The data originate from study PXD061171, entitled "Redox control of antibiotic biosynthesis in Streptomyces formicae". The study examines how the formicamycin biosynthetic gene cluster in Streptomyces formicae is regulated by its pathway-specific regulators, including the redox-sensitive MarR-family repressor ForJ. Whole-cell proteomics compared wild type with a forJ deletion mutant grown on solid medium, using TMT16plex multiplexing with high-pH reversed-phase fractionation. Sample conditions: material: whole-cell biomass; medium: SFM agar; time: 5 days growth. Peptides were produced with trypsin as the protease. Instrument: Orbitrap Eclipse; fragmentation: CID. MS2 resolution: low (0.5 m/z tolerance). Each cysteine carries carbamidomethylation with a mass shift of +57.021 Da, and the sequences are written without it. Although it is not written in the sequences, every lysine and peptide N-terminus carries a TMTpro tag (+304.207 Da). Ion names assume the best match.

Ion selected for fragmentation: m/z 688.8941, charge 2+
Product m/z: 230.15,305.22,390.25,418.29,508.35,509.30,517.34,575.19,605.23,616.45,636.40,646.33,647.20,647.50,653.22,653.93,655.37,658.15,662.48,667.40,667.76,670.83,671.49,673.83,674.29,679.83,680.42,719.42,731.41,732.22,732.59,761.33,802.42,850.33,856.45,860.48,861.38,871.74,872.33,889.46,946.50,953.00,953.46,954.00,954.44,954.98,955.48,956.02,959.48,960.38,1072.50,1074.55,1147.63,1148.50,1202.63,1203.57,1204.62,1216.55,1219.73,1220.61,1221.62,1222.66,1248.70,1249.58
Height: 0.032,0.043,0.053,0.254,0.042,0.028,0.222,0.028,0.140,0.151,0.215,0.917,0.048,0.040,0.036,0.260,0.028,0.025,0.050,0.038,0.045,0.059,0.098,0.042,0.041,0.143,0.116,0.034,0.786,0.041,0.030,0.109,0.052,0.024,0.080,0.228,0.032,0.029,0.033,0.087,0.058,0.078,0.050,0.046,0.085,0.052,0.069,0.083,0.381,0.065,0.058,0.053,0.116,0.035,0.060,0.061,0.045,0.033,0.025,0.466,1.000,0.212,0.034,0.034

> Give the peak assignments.
a1 390.25, b1 418.29, b2 517.34, y5 575.19, b3 616.45, y6 646.33, y6 iso1 647.20, precursor-H2O^2 679.83, b4 731.41, b4 iso1 732.22, y7 761.33, b5 802.42, y8 860.48, y8 iso1 861.38, b6 889.46, b7 946.50, y9 959.48, y9 iso1 960.38, b8 1074.55, b9 1202.63

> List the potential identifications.
LVVDASGQQR
Confidence in the match: 99%

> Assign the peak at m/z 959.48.
It is y9 at m/z 959.48: the last 9 residues (VVDASGQQR), charge 1+.

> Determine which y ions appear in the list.
y5, y6, y7, y8 and y9.

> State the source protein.
FAD-binding protein (KY5_6674, A0A291QJE3), residues 160 to 169.

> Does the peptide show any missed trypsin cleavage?
Missed cleavages: none.